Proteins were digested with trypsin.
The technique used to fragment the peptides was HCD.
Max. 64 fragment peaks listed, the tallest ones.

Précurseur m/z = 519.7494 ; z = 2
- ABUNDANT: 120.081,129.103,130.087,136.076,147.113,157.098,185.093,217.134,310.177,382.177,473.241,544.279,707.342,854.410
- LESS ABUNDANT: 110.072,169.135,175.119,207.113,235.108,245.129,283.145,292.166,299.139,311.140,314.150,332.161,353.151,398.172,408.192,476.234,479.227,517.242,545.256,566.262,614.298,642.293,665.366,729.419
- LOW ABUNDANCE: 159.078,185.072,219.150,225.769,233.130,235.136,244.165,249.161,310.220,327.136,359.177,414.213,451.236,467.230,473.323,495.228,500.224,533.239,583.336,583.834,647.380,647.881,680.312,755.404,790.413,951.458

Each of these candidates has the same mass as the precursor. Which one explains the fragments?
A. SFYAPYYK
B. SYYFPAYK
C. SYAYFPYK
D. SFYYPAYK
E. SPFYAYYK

The answer is SPFYAYYK, option E.

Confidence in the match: confident
Annotated peaks: 120.081 -> imm. F, 129.103 -> y_1-H2O, 130.087 -> y_1-NH3, 136.076 -> imm. Y, 147.113 -> y_1, 157.098 -> a_2, 185.093 -> b_2, 207.113 -> internal YA-CO, 217.134 -> internal PF-CO, 235.108 -> internal YA, 245.129 -> internal PF, 283.145 -> internal FY-CO, 292.166 -> y_2-H2O, 299.139 -> internal YY-CO, 310.177 -> y_2, 311.140 -> internal FY, 314.150 -> b_3-H2O, 327.136 -> internal YY, 332.161 -> b_3, 382.177 -> internal FYA, 398.172 -> internal YAY, 408.192 -> internal PFY, 467.230 -> a_4, 473.241 -> y_3, 476.234 -> y_7²⁺, 479.227 -> internal PFYA, 495.228 -> b_4, 544.279 -> y_4, 566.262 -> b_5, 642.293 -> internal PFYAY, 707.342 -> y_5, 854.410 -> y_6, 951.458 -> y_7